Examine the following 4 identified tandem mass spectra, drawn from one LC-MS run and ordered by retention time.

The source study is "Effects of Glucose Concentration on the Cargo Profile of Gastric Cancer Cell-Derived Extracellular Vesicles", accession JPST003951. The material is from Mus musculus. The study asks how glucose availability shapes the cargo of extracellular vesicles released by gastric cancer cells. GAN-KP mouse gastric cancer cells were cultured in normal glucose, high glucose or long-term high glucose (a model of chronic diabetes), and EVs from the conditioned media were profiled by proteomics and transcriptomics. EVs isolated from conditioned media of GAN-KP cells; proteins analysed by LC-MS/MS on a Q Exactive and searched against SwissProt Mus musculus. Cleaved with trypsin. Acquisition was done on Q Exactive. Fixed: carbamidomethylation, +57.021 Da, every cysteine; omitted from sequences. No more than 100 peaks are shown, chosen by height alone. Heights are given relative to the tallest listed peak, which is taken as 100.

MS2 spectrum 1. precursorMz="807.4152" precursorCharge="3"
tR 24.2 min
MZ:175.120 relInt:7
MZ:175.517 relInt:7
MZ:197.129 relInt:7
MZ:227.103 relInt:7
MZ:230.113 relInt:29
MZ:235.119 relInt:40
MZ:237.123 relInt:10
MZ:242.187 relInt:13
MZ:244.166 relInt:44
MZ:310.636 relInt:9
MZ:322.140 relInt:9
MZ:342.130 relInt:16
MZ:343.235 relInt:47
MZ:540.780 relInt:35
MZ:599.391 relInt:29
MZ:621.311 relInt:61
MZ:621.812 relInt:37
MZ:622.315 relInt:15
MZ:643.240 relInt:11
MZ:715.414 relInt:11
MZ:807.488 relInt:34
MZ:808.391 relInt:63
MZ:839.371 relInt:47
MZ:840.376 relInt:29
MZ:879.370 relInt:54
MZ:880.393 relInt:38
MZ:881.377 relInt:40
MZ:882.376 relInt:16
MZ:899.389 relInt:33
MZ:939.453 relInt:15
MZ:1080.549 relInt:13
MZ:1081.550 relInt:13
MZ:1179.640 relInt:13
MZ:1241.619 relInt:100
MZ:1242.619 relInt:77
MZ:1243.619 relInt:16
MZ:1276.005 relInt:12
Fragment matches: 343.24 y3; 599.39 y5; 1241.62 y10; 621.31 y10(2+); 242.19 b2; 1080.55 b9; 540.78 b9(2+); 197.13 VP internal; 227.10 PE internal; 235.12 PH internal; 342.13 PED internal; 643.24 PEDWD internal; 621.81 y10(2+)+i; 622.32 y10(2+)+2i; 1081.55 b9+i; 1242.62 y10+i; 1243.62 y10+2i
First choice: IKPHLM[Oxidation]SQEVPEDWDKQPVK (confidence 90%)
Matched intensity: 51%
Bond coverage: 5 of 19
Taxon: Mus musculus
Order taken from the database: I1-K2, P3-E9, P11-D15, K16-Q17, P18-K20

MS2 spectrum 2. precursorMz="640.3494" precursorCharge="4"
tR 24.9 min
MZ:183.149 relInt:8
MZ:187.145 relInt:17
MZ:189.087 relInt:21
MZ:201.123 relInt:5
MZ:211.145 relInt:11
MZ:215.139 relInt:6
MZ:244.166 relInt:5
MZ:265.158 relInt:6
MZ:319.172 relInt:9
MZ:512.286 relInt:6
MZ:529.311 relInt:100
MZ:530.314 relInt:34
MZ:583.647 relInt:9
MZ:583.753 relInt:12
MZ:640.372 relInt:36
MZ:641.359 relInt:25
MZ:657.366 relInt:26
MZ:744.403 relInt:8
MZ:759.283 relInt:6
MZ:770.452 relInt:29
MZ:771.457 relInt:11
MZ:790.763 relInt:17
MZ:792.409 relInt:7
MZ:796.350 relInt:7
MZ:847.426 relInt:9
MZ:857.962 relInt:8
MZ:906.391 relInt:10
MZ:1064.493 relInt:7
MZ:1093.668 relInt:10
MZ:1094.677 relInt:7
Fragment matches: 319.17 y3; 529.31 y5; 265.16 y5(2+); 657.37 y6; 770.45 y7; 1093.67 y10; 790.76 y21(3+); 189.09 b2; 512.29 y5-NH3; 183.15 PL-CO internal; 211.15 PL internal; 530.31 y5+i; 771.46 y7+i; 1094.68 y10+i
First choice: TSSSETEEKKTEKPLILQPLGSR (confidence 90%)
Matched intensity: 62%
Bond coverage: 6 of 22
Taxon: Mus musculus
Order taken from the database: T1-S2, S3-K13, P14-I16, P19-L20, G21-R23

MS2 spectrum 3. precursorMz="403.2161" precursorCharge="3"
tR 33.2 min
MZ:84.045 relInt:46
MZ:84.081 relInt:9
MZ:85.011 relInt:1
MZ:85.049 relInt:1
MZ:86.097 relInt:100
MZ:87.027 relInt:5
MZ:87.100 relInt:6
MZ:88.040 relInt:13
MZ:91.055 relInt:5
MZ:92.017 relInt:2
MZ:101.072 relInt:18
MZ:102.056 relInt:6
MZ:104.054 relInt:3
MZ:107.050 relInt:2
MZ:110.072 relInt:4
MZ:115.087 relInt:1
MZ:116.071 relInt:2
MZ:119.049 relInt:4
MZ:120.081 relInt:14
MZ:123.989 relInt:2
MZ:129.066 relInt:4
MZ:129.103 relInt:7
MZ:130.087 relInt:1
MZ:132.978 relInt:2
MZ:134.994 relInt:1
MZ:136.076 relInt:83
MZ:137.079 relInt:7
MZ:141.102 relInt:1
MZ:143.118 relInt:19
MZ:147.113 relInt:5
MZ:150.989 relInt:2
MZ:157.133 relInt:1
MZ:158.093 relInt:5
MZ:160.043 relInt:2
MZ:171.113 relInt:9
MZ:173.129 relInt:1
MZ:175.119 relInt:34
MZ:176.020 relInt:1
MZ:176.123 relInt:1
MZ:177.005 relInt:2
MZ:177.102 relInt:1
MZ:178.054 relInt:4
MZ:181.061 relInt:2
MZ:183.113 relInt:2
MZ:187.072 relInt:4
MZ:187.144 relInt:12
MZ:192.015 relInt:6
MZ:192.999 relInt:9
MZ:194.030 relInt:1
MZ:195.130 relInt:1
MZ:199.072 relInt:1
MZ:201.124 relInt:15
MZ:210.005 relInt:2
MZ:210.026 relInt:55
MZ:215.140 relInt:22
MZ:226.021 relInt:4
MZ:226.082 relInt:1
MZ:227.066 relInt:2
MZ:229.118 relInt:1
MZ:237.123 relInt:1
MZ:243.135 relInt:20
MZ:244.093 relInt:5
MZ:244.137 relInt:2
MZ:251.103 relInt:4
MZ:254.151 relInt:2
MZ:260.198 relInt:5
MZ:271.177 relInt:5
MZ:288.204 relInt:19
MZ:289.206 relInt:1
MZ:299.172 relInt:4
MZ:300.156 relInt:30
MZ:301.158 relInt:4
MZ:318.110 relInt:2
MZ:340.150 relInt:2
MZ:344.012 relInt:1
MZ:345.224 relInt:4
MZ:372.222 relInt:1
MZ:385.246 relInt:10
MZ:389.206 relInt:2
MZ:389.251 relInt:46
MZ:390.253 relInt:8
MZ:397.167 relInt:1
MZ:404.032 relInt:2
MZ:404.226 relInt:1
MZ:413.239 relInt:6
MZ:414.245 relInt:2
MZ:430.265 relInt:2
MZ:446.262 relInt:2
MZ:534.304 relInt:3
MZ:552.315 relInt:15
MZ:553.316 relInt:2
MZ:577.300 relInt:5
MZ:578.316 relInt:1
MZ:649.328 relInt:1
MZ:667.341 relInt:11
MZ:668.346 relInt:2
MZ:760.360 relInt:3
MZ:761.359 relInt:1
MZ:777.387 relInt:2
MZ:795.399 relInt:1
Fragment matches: 175.12 y1; 288.20 y2; 389.25 y3; 195.13 y3(2+); 552.32 y4; 667.34 y5; 795.40 y6; 243.14 b2; 300.16 b3; 413.24 b4; 158.09 y1-NH3; 271.18 y2-NH3; 372.22 y3-NH3; 534.30 y4-H2O; 649.33 y5-H2O; 777.39 y6-H2O; 215.14 a2; 385.25 a4; 143.12 GL-CO internal; 171.11 GL internal; 187.07 EG internal; 244.09 QD internal; 299.17 GLQ internal; 84.05 immonium E-H2O; 86.10 immonium L/I; 88.04 immonium D; 101.07 immonium Q; 102.06 immonium E; 136.08 immonium Y; 85.05 immonium E-H2O+i; 87.10 immonium L/I+i; 137.08 immonium Y+i; 176.12 y1+i; 244.14 b2+i; 289.21 y2+i; 301.16 b3+i; 390.25 y3+i; 414.25 b4+i; 553.32 y4+i; 668.35 y5+i
First choice: IEGLQDYTIR (confidence 99%)
Matched intensity: 70%
Bond coverage: 8 of 9
Taxon: Mus musculus
Order taken from the database: I1-E2

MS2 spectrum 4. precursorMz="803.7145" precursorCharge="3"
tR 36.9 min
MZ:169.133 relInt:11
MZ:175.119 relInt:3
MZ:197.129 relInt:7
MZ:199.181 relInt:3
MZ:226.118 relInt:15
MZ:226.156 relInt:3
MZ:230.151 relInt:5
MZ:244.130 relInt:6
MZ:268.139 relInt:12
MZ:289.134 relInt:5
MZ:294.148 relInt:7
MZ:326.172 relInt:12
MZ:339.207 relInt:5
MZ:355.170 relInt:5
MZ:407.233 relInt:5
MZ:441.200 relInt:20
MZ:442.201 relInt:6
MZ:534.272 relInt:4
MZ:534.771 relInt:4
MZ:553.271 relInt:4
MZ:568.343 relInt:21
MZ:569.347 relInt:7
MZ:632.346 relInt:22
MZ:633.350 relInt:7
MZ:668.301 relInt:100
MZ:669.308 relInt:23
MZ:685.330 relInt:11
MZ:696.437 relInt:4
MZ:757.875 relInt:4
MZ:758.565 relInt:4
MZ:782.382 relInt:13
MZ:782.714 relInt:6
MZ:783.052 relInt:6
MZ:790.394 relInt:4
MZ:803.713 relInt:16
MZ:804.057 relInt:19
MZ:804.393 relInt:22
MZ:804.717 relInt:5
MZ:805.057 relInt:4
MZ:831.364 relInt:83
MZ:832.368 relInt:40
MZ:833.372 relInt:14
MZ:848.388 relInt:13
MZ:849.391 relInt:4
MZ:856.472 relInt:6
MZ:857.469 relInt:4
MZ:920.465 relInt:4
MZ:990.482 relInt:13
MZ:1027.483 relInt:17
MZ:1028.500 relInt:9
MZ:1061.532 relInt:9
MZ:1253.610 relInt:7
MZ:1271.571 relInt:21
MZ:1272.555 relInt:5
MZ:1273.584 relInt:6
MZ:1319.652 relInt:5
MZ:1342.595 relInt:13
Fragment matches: 294.15 y2; 407.23 y3; 632.35 y5; 920.47 y7; 534.27 y8(2+); 1253.61 y10; 268.14 b2; 355.17 b3; 553.27 b5; 668.30 b6; 831.36 b7; 1027.48 b9; 1271.57 b11; 1342.60 b12; 230.15 y2-CH4SO; 568.34 y5-CH4SO; 696.44 y6-CH4SO; 856.47 y7-CH4SO; 782.38 p-CH4SO(3+); 803.71 p(3+); 169.13 PV-CO internal; 197.13 PV internal; 226.12 PQ internal; 226.16 KP internal; 289.13 CK internal; 326.17 PVE internal; 441.20 PVED internal; 442.20 PVED internal+i; 534.77 y8(2+)+i; 569.35 y5-CH4SO+i; 633.35 y5+i; 669.31 b6+i; 782.71 p-CH4SO(3+)+i; 783.05 p-CH4SO(3+)+2i; 832.37 b7+i; 833.37 b7+2i; 857.47 y7-CH4SO+i
First choice: [Gln->pyro-Glu]-QRSPTDYPVEDAFCKPQLM[Oxidation]K (confidence 99%)
Matched intensity: 78%
Bond coverage: 13 of 19
Taxon: Mus musculus
Order taken from the database: Q1-R2, P4-T5, P8-V9, C14-K15, P16-Q17, M19-K20